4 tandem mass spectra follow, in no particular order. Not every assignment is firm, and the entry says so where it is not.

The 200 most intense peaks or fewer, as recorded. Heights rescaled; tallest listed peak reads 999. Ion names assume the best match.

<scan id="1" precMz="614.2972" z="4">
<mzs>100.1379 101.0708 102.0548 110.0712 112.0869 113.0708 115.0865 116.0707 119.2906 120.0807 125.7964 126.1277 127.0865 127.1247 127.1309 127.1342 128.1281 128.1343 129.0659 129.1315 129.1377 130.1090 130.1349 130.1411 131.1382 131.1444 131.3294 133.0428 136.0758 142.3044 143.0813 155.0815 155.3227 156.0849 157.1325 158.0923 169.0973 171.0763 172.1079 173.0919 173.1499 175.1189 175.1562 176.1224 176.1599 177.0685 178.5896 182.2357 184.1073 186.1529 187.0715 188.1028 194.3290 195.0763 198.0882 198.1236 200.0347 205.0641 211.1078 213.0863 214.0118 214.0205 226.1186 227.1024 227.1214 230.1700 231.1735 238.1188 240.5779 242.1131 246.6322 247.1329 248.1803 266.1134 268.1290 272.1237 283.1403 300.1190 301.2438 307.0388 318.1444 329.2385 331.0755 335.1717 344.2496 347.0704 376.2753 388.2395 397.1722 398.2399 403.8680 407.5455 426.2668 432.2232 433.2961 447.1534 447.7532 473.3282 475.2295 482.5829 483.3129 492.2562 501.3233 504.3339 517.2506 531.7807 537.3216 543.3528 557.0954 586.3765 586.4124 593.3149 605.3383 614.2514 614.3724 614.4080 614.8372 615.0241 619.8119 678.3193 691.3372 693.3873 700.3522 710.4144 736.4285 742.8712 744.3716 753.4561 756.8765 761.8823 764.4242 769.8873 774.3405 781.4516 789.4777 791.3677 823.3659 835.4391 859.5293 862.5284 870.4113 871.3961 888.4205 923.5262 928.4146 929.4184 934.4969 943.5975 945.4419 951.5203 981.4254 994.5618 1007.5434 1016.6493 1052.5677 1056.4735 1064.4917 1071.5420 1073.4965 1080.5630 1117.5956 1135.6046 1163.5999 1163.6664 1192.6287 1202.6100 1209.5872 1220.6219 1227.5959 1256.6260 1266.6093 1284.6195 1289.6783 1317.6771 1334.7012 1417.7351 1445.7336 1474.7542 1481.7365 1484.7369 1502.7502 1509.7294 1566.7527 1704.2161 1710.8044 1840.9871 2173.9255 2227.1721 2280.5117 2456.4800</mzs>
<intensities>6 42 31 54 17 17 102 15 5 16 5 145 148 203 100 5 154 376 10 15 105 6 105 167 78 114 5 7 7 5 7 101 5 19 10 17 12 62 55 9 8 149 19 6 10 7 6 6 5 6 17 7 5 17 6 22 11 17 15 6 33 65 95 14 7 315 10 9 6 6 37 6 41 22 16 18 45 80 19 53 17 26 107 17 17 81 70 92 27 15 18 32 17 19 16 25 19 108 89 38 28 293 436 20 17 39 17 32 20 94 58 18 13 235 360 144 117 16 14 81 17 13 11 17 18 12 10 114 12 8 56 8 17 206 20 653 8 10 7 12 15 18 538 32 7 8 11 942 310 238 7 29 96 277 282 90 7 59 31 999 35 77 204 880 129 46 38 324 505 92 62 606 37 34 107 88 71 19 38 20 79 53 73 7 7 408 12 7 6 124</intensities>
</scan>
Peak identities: 175.1189 y1 +R | 492.2562 y4 +P(ox)GF | 246.6322 y4^2 | 678.3193 y6 +GE | 791.3677 y7 +P(ox) | 888.4205 y8 +P | 945.4419 y9 +G | 1073.4965 y10 +Q | 710.4144 b5 | 781.4516 b6 +A | 447.7532 b7^2 +P(ox) | 951.5203 b8 +G | 1080.5630 b9 +E | 1227.5959 b10 +M(ox) | 1284.6195 b11 +G | 691.3372 b12^2 +P | 1509.7294 b13 +Q | 1566.7527 b14 +G | 158.0923 y1-NH3 | 475.2295 y4-NH3 | 238.1188 y4-NH3^2 | 774.3405 y7-NH3 | 870.4113 y8-H2O | 871.3961 y8-NH3 | 928.4146 y9-NH3 | 1056.4735 y10-NH3 | 426.2668 b2-NH3 | 693.3873 b5-NH3 | 764.4242 b6-NH3 | 934.4969 b8-NH3 | 531.7807 b9-H2O^2 | 1163.5999 b10-CH4SO | 1209.5872 b10-H2O | 1220.6219 b11-CH4SO | 1266.6093 b11-H2O | 1317.6771 b12-CH4SO | 1445.7336 b13-CH4SO | 1502.7502 b14-CH4SO | 753.4561 a6 | 923.5262 a8 | 1052.5677 a9 | 1256.6260 a11 | 1481.7365 a13 | 127.0865 int. GP-CO | 129.0659 int. GA | 143.0813 int. P(ox)G-CO | 155.0815 int. GP | 171.0763 int. P(ox)G | 177.0685 int. M(ox)G-CO | 187.0715 int. GE | 198.1236 int. PQ-CO | 205.0641 int. M(ox)G | 211.1078 int. PP(ox) | 226.1186 int. PQ | 242.1131 int. P(ox)GA | 268.1290 int. GPP(ox) | 283.1403 int. GPQ | 300.1190 int. P(ox)GE | 318.1444 int. P(ox)GF | 397.1722 int. PP(ox)GE | 447.1534 int. P(ox)GEM(ox) | 101.0708 imm. Q | 102.0548 imm. E | 112.0869 imm. R-NH3 | 120.0807 imm. F | 230.1700 cleaved tag | 126.1277 reporter | 127.1247 reporter | 127.1309 reporter | 127.1342 reporter | 128.1281 reporter | 128.1343 reporter | 129.1315 reporter | 129.1377 reporter | 130.1349 reporter | 130.1411 reporter | 131.1382 reporter | 131.1444 reporter | 156.0849 int. GP isotope | 176.1224 y1 isotope | 227.1214 int. PQ isotope | 231.1735 cleaved tag isotope | 247.1329 y4^2 isotope | 929.4184 y9-NH3 isotope
Peptide: (tmt)-RGPP(ox)GAP(ox)GEM(ox)GPQGPP(ox)GEP(ox)GFR 70%

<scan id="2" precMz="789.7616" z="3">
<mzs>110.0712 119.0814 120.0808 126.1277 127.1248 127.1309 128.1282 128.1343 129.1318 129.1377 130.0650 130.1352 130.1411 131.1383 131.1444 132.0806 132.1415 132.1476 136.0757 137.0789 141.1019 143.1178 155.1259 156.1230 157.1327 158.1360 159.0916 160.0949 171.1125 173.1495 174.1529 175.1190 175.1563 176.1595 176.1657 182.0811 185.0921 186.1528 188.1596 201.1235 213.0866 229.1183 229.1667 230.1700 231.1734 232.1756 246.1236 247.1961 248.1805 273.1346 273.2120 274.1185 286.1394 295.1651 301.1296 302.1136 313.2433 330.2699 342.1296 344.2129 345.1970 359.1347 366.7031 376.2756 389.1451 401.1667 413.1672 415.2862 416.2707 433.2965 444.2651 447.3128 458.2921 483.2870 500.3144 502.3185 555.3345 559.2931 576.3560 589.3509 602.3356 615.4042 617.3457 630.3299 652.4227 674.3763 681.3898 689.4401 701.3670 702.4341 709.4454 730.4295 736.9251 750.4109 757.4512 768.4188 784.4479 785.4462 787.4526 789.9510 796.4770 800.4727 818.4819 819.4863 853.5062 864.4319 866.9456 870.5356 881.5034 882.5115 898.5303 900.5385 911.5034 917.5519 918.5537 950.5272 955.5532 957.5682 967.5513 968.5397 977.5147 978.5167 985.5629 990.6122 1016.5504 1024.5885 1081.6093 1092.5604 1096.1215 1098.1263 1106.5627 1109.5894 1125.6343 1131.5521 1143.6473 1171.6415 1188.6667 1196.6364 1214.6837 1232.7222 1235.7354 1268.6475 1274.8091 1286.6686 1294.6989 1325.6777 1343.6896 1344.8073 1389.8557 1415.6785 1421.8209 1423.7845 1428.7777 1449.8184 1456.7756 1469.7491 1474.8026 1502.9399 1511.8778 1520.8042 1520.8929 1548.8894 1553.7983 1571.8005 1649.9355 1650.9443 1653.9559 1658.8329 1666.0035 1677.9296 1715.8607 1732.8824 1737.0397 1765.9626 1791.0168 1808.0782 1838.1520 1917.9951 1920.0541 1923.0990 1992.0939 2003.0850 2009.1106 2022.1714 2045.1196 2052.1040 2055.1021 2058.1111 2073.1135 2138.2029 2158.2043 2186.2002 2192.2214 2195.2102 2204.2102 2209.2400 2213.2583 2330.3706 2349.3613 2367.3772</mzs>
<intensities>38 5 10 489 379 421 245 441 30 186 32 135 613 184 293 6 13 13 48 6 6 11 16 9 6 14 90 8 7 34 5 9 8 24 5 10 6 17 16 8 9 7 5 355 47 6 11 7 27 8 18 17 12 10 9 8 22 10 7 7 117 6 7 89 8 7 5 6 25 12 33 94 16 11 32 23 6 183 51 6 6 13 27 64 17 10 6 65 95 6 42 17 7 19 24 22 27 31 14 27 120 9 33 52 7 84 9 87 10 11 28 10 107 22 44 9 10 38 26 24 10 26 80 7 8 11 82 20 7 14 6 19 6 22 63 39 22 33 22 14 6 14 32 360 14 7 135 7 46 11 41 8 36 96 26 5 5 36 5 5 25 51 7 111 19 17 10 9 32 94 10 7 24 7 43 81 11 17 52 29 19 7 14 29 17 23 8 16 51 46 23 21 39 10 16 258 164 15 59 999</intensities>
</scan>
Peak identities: 182.0811 y1 +Y | 295.1651 y2 +L | 652.4227 y3 +K(tmt) | 709.4454 y4 +G | 796.4770 y5 +S | 911.5034 y6 +D | 1024.5885 y7 +L | 1081.6093 y8 +G | 1196.6364 y9 +D | 1469.7491 y11 +SW | 344.2129 b1 +(tmt)-N | 500.3144 b2 +R | 785.4462 b5 +PTS | 898.5303 b6 +I | 985.5629 b7 +S | 1171.6415 b8 +W | 1286.6686 b9 +D | 1343.6896 b10 +G | 1456.7756 b11 +L | 1571.8005 b12 +D | 1658.8329 b13 +S | 1715.8607 b14 +G | 2073.1135 b15 +K(tmt) | 2186.2002 b16 +L | 483.2870 b2-NH3 | 681.3898 b4-NH3 | 768.4188 b5-NH3 | 881.5034 b6-NH3 | 967.5513 b7-H2O | 968.5397 b7-NH3 | 1268.6475 b9-H2O | 1325.6777 b10-H2O | 1553.7983 b12-H2O | 2055.1021 b15-H2O | 757.4512 a5 | 870.5356 a6 | 957.5682 a7 | 1143.6473 a8 | 1428.7777 a11 | 2045.1196 a15 | 2158.2043 a16 | 286.1394 int. PTS | 359.1347 int. WDG | 389.1451 int. SWD | 401.1667 int. DGLD | 502.3185 int. SGK(tmt) | 615.4042 int. SGK(tmt)L | 617.3457 int. DSGK(tmt) | 136.0757 imm. Y | 159.0916 imm. W | 230.1700 cleaved tag | 126.1277 reporter | 127.1248 reporter | 127.1309 reporter | 128.1282 reporter | 128.1343 reporter | 129.1318 reporter | 129.1377 reporter | 130.1352 reporter | 130.1411 reporter | 131.1383 reporter | 131.1444 reporter | 132.1415 reporter isotope | 132.1476 reporter isotope | 137.0789 imm. Y isotope | 160.0949 imm. W isotope | 231.1734 cleaved tag isotope | 232.1756 cleaved tag 2nd isotope | 882.5115 b6-NH3 isotope
Peptide: (tmt)-NRPTSISWDGLDSGK(tmt)LY 99%

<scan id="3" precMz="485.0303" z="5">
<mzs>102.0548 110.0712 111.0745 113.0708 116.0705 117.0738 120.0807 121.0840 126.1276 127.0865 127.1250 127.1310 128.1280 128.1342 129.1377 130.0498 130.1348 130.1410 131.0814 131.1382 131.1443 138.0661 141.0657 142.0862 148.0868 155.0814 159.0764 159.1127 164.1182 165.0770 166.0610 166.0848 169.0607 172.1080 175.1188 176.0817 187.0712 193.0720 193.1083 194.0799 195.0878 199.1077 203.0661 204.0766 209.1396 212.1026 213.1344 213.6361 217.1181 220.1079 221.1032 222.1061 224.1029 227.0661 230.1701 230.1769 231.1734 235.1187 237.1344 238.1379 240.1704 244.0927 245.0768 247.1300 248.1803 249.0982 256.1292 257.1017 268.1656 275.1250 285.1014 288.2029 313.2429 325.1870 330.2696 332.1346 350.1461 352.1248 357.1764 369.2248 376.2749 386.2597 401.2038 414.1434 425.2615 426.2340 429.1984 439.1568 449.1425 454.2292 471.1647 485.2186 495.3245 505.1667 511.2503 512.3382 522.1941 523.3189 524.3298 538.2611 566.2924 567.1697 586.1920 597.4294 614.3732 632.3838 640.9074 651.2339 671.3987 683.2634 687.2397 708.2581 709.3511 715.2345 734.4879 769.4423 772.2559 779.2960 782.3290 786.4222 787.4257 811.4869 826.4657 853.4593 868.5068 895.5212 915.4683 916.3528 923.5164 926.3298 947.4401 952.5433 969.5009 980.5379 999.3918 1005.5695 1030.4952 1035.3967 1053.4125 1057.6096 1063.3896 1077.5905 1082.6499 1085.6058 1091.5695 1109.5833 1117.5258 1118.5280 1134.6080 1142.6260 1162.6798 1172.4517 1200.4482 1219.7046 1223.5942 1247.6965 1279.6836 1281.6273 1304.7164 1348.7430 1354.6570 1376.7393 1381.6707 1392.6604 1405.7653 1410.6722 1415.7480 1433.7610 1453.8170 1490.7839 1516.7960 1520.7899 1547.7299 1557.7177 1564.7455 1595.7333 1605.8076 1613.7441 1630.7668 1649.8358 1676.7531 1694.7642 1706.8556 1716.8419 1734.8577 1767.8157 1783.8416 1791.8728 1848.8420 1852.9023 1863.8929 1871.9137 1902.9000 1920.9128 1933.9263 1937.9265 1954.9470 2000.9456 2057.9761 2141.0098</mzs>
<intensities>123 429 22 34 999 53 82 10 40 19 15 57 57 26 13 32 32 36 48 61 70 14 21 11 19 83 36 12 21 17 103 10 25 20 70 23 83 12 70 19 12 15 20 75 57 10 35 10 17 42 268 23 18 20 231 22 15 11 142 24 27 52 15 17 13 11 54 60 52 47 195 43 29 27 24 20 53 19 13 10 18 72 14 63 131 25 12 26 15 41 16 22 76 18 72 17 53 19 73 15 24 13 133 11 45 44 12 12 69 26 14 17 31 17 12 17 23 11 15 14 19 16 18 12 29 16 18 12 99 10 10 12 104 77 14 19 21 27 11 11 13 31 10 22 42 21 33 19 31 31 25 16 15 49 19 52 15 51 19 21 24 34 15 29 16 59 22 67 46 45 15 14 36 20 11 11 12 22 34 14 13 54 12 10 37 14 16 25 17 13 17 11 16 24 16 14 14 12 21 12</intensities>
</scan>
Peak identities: 116.0705 y1 +P | 217.1181 y2 +T | 285.1014 b2 +M(ox)H | 414.1434 b3 +E | 471.1647 b4 +G | 586.1920 b5 +D | 715.2345 b6 +E | 772.2559 b7 +G | 926.3298 b9 +PG | 1063.3896 b10 +H | 1200.4482 b11 +H | 1694.7642 b13 +HK(tmt) | 1848.8420 b15 +PG | 199.1077 y2-H2O | 256.1292 y3-H2O | 709.3511 y8-H2O | 1933.9263 y17-NH3 | 221.1032 b2-CH4SO | 350.1461 b3-CH4SO | 522.1941 b5-CH4SO | 651.2339 b6-CH4SO | 708.2581 b7-CH4SO | 999.3918 b10-CH4SO | 1630.7668 b13-CH4SO | 1676.7531 b13-H2O | 1954.9470 b17-CH4SO | 2000.9456 b17-H2O | 2141.0098 b19-CH4SO | 687.2397 a6 | 1035.3967 a10 | 1172.4517 a11 | 212.1026 int. GPG | 244.0927 int. GEG | 268.1656 int. PGL | 325.1870 int. PGLG | 357.1764 int. GLGE | 429.1984 int. PGHH | 439.1568 int. HEGD | 454.2292 int. PGLGE | 511.2503 int. PGLGEG | 512.3382 int. K(tmt)PG | 632.3838 int. HHK(tmt) | 769.4423 int. HHHK(tmt) | 923.5164 int. PGHHHK(tmt) | 102.0548 imm. E | 110.0712 imm. H | 230.1701 cleaved tag | 126.1276 reporter | 127.1250 reporter | 127.1310 reporter | 128.1280 reporter | 128.1342 reporter | 129.1377 reporter | 130.1348 reporter | 130.1410 reporter | 131.1382 reporter | 131.1443 reporter | 111.0745 imm. H isotope | 117.0738 y1 isotope | 222.1061 b2-CH4SO isotope | 231.1734 cleaved tag isotope
Peptide: M(ox)HEGDEGPGHHHK(tmt)PGLGEGTP 75% / MH(ox)EGDEGPGHHHK(tmt)PGLGEGTP 5%

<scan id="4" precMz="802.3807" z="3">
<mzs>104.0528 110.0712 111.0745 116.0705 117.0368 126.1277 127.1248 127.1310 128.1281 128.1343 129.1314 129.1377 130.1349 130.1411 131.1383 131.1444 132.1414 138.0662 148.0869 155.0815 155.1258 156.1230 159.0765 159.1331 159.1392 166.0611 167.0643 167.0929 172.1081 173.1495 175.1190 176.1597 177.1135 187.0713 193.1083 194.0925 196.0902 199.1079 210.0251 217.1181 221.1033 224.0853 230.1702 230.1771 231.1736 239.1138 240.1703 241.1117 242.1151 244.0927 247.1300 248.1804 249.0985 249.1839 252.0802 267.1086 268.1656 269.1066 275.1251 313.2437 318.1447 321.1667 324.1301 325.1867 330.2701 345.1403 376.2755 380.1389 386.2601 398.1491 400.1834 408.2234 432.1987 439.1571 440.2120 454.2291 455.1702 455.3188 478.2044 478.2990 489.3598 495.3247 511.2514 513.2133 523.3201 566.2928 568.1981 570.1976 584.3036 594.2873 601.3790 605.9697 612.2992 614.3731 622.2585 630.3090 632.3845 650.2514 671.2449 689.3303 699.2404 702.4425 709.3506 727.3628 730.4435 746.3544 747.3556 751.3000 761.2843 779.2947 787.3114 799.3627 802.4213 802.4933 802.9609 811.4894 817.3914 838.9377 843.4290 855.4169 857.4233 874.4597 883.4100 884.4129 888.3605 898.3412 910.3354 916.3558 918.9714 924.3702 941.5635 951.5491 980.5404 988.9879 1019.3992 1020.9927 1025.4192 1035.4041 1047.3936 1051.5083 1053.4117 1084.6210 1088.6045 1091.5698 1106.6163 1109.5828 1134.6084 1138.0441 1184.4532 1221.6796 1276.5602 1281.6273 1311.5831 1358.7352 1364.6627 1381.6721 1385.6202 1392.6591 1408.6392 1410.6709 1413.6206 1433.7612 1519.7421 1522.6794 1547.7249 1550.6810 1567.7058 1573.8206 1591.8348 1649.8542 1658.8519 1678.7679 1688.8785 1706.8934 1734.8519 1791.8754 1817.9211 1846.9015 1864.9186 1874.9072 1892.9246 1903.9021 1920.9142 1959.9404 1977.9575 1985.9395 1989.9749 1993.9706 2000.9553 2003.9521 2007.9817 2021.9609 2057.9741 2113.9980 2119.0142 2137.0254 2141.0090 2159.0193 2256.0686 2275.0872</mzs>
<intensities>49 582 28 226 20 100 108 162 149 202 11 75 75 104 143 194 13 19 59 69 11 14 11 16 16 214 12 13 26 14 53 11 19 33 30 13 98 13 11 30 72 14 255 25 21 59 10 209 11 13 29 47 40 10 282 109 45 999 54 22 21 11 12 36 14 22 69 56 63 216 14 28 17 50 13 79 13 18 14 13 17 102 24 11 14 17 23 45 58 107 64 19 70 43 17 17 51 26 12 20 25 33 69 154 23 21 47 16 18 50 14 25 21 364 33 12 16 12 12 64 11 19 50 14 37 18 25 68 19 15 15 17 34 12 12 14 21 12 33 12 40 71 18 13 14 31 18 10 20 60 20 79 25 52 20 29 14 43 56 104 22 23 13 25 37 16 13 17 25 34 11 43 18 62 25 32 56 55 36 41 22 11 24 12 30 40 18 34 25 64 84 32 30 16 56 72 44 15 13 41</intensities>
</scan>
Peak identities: 116.0705 y1 +P | 217.1181 y2 +T | 630.3090 y7 | 727.3628 y8 +P | 1084.6210 y9 +K(tmt) | 1221.6796 y10 +H | 1358.7352 y11 +H | 1706.8934 y15 | 2007.9817 y18 +GDE | 2137.0254 y19 +E | 269.1066 b2 +MH | 398.1491 b3 +E | 455.1702 b4 +G | 570.1976 b5 +D | 699.2404 b6 +E | 910.3354 b9 +GPG | 1047.3936 b10 +H | 1184.4532 b11 +H | 1678.7679 b13 +HK(tmt) | 199.1079 y2-H2O | 612.2992 y7-H2O | 709.3506 y8-H2O | 1688.8785 y15-H2O | 1817.9211 y16-H2O | 1989.9749 y18-H2O | 2119.0142 y19-H2O | 2256.0686 y20-H2O | 380.1389 b3-H2O | 1985.9395 b17-NH3 | 2113.9980 b18-H2O | 241.1117 a2 | 671.2449 a6 | 1019.3992 a10 | 155.0815 int. GP | 159.0765 int. GT | 187.0713 int. EG | 239.1138 int. HE-CO | 244.0927 int. GEG | 247.1300 int. HH-CO | 249.0985 int. HE-H2O | 267.1086 int. HE | 268.1656 int. PGL | 275.1251 int. HH | 324.1301 int. HEG | 325.1867 int. PGLG | 345.1403 int. GEGT | 439.1571 int. HEGD | 454.2291 int. PGLGE | 455.3188 int. K(tmt)P | 495.3247 int. HK(tmt) | 511.2514 int. PGLGEG | 632.3845 int. HHK(tmt) | 104.0528 imm. M | 110.0712 imm. H | 230.1702 cleaved tag | 126.1277 reporter | 127.1248 reporter | 127.1310 reporter | 128.1281 reporter | 128.1343 reporter | 129.1314 reporter | 129.1377 reporter | 130.1349 reporter | 130.1411 reporter | 131.1383 reporter | 131.1444 reporter | 111.0745 imm. H isotope | 132.1414 reporter isotope | 231.1736 cleaved tag isotope | 242.1151 a2 isotope
Peptide: MHEGDEGPGHHHK(tmt)PGLGEGTP 99%

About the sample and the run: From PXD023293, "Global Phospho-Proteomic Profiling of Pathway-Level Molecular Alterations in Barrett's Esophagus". Source species: Homo sapiens. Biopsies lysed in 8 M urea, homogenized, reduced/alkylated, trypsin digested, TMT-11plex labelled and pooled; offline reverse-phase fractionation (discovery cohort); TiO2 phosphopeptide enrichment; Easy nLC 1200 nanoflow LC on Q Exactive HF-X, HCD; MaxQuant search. Enzyme used for proteolysis: trypsin. Spectrometer: Q Exactive HF-X. Charge deconvolution was applied to those fragments whose charge was readable.